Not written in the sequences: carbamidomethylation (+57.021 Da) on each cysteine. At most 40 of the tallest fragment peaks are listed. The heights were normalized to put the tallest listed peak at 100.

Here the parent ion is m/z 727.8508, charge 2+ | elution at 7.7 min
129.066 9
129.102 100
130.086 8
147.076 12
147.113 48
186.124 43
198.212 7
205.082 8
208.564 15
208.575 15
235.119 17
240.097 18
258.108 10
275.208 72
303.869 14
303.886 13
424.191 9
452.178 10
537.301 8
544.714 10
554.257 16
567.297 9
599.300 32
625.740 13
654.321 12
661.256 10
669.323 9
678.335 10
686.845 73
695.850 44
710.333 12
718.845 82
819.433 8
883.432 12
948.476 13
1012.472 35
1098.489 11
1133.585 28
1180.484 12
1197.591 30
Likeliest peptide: EQGKEQAM[+15.9949]FDKK
Match confidence: almost certain, 99%
Calculated mass: 1453.6871 Da
Share of listed intensity explained: 67%
Bond coverage: 6 of 11
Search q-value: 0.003
Source protein: Synemin (SYNM, O15061)
Residues: 1518-1529
Taxon: Homo sapiens
Observed mass: 1453.687 Da
Order not fixed by the main ion series: E1-Q2, G3-K4, Q6-M8, F9-D10
Labelled peaks: {"147.113": "y1 +K", "275.208": "y2 +K", "537.301": "y4 +FD", "883.432": "y7 +QAM[+15.9949]", "1012.472": "y8 +E", "1197.591": "y10 +GK", "599.300": "y10²⁺", "258.108": "b2 +EQ", "1180.484": "b10", "129.102": "y1-H2O", "130.086": "y1-NH3", "819.433": "y7-CH4SO", "948.476": "y8-CH4SO", "567.297": "y10-CH4SO²⁺", "654.321": "y11-H2O²⁺", "240.097": "b2-H2O", "554.257": "b5-H2O", "695.850": "parent-CH4SO²⁺", "718.845": "parent-H2O²⁺", "186.124": "int GK"}

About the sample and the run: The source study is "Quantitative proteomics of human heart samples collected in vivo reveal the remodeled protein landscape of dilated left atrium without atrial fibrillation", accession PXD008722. Sample source (organism): Homo sapiens. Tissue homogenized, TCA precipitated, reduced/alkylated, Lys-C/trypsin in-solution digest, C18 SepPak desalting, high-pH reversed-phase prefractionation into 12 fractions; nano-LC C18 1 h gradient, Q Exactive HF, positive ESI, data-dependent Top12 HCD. The sample: material: right atrium biopsy; clinical group: mitral valve regurgitation; fraction: 12. The proteins were cleaved with trypsin. The spectra were recorded with HCD fragmentation.